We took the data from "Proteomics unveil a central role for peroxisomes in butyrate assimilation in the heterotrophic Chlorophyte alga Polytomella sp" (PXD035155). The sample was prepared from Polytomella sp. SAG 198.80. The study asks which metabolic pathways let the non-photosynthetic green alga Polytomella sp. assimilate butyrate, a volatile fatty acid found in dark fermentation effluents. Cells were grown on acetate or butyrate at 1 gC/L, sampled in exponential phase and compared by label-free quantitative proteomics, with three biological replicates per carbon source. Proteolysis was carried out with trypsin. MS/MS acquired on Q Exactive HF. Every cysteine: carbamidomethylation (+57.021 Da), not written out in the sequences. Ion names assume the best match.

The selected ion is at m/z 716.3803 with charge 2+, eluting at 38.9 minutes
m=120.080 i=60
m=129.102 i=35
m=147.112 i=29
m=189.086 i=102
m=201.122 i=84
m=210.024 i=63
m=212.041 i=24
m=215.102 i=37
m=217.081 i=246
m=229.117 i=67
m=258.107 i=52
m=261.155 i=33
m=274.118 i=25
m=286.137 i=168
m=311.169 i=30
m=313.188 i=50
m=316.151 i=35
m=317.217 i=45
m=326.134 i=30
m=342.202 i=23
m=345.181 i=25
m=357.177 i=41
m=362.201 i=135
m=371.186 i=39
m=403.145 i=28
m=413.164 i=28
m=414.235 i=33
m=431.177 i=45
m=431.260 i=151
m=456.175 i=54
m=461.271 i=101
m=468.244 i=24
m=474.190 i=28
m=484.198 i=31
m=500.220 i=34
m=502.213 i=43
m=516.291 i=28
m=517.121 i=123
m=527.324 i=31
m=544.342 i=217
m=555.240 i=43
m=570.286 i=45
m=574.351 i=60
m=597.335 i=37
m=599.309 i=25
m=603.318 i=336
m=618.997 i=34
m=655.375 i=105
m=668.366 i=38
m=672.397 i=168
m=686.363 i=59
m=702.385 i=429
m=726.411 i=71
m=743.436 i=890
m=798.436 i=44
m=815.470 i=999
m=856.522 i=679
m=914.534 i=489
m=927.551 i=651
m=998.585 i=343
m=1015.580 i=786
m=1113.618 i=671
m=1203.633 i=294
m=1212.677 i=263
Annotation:
y4 516.291
y5 603.318
y6 702.385
y7 815.470
y8 914.534
y9 1015.580
y11 1203.633
b2 229.117
b3 286.137
y7-17 798.436
b5-18 500.220
a2 201.122
internal-VSQV 414.235
Top candidate: DLGMTVLVSQVNR
Confidence: 99%
PTMs: none | Elemental formula: C60H106N18O20S | Theoretical neutral mass: 1430.7551 Da | Mass error: -6.4 ppm | Stretches of unproven order: D1-L2, Q10-R13
Further peaks fit a co-eluting peptide: SEVDAAIAQLNGLK [z=2] - y1 147.112, b2 217.081, y3 317.217, b4 431.177, y4 431.260, b5 502.213, y5 544.342, y6 672.397, y7 743.436, y8 856.522, y9 927.551, y11 1113.618